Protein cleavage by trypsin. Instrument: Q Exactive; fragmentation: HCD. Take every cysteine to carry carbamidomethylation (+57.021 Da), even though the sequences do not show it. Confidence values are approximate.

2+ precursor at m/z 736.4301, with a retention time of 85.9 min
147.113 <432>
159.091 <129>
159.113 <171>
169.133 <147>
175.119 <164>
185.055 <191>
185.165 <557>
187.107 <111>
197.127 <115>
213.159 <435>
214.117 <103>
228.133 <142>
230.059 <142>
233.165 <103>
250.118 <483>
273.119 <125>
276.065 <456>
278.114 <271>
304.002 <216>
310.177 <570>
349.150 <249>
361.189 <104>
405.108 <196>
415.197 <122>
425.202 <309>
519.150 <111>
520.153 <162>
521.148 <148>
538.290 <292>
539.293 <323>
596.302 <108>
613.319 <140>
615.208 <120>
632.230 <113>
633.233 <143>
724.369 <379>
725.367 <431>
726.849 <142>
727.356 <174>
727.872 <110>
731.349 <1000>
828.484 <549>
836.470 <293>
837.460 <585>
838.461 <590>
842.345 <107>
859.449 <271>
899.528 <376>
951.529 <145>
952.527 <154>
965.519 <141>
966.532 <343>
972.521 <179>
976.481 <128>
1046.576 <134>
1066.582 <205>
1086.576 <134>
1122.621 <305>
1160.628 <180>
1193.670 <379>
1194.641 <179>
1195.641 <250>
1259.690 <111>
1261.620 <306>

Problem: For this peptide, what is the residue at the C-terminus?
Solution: Lysine, K.

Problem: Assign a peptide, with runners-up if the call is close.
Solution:
1. IVVNFAPTIQEIK, firm, 99%

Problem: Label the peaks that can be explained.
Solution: 185.17 [a2]; 828.48 [y7]; 213.16 [b2]; 147.11 [y1]; 899.53 [y8]; 1195.64 [b11-NH3]; 1066.58 [b10-NH3]; 1160.63 [y10]; 1194.64 [b11-H2O]; 1046.58 [y9]; 1259.69 [y11]; 361.19 [internal VNF]

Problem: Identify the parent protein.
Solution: Neuronal growth regulator 1 (NEGR1, A0A3Q1MKY1), residues 219 to 231.

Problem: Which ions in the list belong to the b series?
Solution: b2.

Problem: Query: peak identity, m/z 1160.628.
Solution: The m/z 1160.628 peak is y10, meaning the last 10 residues (NFAPTIQEIK), charge 1+.